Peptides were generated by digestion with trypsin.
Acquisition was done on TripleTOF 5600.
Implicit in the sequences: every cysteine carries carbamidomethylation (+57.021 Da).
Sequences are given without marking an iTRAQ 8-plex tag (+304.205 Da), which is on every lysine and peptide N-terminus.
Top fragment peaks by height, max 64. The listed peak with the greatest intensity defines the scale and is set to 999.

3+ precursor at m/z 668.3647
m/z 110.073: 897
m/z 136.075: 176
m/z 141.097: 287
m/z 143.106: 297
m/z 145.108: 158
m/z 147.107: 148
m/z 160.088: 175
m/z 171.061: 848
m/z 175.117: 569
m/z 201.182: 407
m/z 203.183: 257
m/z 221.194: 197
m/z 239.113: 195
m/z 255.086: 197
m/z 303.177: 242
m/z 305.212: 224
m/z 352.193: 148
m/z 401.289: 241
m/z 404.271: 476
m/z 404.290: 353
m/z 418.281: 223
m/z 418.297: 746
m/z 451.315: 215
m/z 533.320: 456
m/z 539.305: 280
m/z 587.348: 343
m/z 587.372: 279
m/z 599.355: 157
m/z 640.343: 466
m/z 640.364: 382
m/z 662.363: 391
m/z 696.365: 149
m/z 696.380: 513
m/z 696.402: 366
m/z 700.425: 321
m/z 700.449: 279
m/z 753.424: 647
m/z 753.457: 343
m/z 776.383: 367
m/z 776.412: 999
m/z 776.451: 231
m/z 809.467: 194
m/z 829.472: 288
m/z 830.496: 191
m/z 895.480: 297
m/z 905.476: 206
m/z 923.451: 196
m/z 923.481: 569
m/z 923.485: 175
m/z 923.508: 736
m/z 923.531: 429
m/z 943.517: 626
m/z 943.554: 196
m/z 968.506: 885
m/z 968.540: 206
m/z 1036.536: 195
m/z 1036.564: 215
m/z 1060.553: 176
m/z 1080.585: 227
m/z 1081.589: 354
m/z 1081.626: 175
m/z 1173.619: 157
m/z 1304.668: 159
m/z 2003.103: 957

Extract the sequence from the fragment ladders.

The precursor at m/z 668.3647, charge 3+, has a neutral mass of 2002.072 Da.

y series read C-terminus first; origin at water plus a proton (19.018):
y1 175.117: +156.099 = R
y3 401.289: +226.172 = tentatively L/I + L/I
y5 587.348: +186.059 = a gap, perhaps A + D, or E + G
y6 700.425: +113.077 = L/I
y7 829.472: +129.047 = E
y8 943.517: +114.045 = N
y9 1080.585: +137.068 = H
MH+ minus the last y ion: 922.49 = an unresolved gap

The b-ion series, read from the N-terminus, with a start of 1.007 (one proton):
b1 418.297: +417.290 = L/I with the terminal +304.21
b3 696.380: +278.083 = a gap, perhaps D + Y, or M + M(+15.99)
b4 809.467: +113.087 = L/I
b5 923.508: +114.041 = N
b6 1060.553: +137.045 = H

Partial sequence: L{278.083}LNHNEL{186.059}{226.172}R. Any L could be I.

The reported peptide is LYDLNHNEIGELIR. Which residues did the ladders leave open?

278.083: YD, 278.090 by calculation
186.059: GE, 186.064 by calculation
226.172: LI, 226.168 by calculation
Peptide mass: 2002.079 Da (calculated).

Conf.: high
Explained peaks: {"imm(H)": 110.073, "imm(Y)": 136.075, "y1": 175.117, "intact tag": 305.212, "y3": 401.289, "b1": 418.297, "y5": 587.348, "parent-H2O^3+": 662.363, "b3": 696.380, "y6": 700.425, "b4": 809.467, "y7": 829.472, "b5": 923.508, "y8": 943.517, "b6": 1060.553, "y9": 1080.585}